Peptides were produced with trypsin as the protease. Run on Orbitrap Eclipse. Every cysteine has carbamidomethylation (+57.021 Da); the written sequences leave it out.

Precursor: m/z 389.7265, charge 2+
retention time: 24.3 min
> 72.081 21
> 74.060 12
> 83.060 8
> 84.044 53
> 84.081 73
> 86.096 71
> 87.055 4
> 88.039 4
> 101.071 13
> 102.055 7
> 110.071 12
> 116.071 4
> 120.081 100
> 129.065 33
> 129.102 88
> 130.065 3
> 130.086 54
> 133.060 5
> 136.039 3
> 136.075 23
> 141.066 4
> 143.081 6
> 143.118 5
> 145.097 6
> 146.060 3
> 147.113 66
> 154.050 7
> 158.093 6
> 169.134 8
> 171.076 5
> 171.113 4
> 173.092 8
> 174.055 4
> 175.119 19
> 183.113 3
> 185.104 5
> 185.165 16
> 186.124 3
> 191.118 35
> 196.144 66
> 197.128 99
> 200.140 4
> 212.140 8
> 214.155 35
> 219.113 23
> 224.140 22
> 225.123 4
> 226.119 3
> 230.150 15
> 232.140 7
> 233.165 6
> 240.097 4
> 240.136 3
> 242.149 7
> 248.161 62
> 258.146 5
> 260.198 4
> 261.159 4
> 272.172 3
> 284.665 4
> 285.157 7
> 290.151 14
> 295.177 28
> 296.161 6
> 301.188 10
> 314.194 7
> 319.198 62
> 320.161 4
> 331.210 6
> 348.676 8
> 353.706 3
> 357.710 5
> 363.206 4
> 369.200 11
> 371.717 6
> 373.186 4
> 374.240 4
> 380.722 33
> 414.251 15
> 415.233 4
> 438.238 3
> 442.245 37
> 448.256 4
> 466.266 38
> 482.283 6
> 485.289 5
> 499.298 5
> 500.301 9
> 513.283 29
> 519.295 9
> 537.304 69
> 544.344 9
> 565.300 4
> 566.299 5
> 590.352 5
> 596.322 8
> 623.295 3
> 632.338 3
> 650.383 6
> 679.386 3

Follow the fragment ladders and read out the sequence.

Neutral precursor mass: 777.438 Da, from m/z 389.7265 at charge 2+.

y series, C-terminal residue first, counted from water plus a proton (19.018):
y1 147.113: +128.095 = K
y2 248.161: +101.048 = T
y3 319.198: +71.037 = A
y4 466.266: +147.068 = F
y5 537.304: +71.038 = A
y6 650.383: +113.079 = L/I
MH+ - last y ion: 128.06 = Q

Reading the b ions from the N-terminus, with a proton (1.007) as the start:
b2 242.149: +241.142 = a gap that could be L/I + Q
b ion 632.338: +390.189 = an unread stretch
Subtract the last b ion from the whole peptide (MH+, less water): 128.10 = K

matched_peptide = QIAFATK; calculated_mass = 777.438 Da. These steps cannot tell L from I.

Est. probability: 99%
Fragment assignments: y1 147.113 | y2 248.161 | y3 319.198 | y4 466.266 | y5 537.304 | y6 650.383 | b2 242.149 | b6 632.338 | y1-H2O 129.102 | y1-NH3 130.086 | y2-H2O 230.150 | y3-H2O 301.188 | y4-H2O 448.256 | y5-H2O 519.295 | b2-H2O 224.140 | b2-NH3 225.123 | b3-H2O 295.177 | b3-NH3 296.161 | b4-H2O 442.245 | b5-H2O 513.283 | a1 101.071 | a2 214.155 | parent-H2O^2+ 380.722 | internal AT-CO 145.097 | internal AT 173.092 | internal AF-CO 191.118 | internal AF 219.113 | internal AFA 290.151 | internal FAT 320.161 | imm T 74.060 | imm Q-NH3 84.044 | imm K-NH3 84.081 | imm L/I 86.096 | imm F 120.081